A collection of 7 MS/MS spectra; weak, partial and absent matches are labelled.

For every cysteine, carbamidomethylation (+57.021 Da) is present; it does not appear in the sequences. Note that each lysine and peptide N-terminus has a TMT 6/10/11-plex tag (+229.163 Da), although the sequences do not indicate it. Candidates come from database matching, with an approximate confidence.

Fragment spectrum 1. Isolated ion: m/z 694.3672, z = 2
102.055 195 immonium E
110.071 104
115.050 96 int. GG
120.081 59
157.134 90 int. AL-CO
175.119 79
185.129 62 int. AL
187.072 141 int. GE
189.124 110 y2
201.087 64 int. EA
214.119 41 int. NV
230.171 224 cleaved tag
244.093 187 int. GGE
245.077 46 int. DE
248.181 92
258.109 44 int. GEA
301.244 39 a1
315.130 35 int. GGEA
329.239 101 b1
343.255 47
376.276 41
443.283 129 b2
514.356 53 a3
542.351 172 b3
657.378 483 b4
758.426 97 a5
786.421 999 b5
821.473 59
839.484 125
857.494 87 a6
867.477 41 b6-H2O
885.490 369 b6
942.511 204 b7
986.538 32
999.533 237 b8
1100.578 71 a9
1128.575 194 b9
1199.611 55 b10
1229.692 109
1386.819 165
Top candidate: VNVDEVGGEALG - confident

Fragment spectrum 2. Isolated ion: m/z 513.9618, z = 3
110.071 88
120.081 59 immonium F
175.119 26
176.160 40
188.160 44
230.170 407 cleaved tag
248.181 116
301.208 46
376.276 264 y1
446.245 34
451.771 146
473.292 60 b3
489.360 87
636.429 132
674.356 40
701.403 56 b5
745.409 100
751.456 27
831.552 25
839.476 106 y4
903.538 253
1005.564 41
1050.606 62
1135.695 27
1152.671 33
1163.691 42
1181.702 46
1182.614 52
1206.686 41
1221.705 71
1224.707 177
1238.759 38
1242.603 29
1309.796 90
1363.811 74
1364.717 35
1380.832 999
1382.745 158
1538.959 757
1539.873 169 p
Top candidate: SGVIDCFRK - tentative

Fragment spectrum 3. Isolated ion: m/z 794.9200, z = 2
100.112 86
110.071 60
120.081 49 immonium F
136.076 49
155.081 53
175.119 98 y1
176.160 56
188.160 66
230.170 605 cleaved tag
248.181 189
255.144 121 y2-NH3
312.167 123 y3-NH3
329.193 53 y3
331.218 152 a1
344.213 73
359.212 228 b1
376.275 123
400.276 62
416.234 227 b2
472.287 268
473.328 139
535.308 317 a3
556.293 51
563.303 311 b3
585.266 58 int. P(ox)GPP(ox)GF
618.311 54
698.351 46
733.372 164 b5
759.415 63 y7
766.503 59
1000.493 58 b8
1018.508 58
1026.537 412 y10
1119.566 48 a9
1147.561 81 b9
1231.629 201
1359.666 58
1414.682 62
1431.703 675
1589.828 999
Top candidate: EGFP(ox)GPP(ox)GFIGPR - leaning

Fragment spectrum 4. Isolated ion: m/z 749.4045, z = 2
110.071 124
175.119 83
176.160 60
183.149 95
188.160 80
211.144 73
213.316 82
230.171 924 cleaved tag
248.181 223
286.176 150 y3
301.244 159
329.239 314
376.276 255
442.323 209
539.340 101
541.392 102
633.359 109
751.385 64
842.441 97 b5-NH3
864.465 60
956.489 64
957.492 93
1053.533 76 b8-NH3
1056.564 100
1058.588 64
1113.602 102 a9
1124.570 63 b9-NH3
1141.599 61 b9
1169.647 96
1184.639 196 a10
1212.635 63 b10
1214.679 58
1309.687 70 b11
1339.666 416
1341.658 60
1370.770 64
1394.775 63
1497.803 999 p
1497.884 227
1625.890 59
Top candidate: GTWERPGGAAPLG - leaning

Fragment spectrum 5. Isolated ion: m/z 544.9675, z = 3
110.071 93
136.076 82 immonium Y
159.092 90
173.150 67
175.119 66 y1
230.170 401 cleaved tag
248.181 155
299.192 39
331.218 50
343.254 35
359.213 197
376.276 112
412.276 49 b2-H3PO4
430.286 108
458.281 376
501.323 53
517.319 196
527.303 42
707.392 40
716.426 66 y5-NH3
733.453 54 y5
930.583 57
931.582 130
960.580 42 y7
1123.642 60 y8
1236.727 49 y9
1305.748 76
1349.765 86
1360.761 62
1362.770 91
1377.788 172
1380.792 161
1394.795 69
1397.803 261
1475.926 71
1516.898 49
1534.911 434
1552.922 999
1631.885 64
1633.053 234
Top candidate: S(ph)LYNLGGSKR - leaning; alternatively SLY(ph)NLGGSKR - doubtful
Localization is not certain.

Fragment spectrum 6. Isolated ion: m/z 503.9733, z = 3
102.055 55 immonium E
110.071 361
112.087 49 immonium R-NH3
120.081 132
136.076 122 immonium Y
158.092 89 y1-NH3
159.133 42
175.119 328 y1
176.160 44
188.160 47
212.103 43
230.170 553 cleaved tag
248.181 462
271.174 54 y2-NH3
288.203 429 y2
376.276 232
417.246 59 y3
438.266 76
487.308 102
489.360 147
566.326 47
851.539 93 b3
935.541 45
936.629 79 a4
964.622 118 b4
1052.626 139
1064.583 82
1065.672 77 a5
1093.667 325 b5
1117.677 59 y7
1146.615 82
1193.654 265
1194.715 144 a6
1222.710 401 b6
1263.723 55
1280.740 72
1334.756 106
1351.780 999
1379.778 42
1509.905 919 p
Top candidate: YKTIEELR - confident

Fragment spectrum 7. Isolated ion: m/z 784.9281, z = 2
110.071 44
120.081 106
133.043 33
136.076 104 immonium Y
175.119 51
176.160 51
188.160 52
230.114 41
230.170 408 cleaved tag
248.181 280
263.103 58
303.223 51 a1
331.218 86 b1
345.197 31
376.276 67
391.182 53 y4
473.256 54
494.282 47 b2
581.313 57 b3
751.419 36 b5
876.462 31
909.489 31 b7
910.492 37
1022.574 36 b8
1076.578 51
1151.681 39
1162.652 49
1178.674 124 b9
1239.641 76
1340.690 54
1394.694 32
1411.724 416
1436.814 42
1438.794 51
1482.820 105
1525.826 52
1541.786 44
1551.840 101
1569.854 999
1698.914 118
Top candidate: TYSLGSALRPSTS - fairly confident

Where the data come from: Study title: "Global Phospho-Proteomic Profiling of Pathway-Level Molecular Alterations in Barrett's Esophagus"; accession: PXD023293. This sample is of Homo sapiens origin. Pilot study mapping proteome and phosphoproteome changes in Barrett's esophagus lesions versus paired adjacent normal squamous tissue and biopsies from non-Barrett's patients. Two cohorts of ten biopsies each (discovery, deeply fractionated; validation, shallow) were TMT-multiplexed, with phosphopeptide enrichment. Proteolytic enzyme: trypsin. The data come from Q Exactive HF-X. Multiply charged fragments may be listed at their singly charged m/z, since the data were charge-deconvoluted.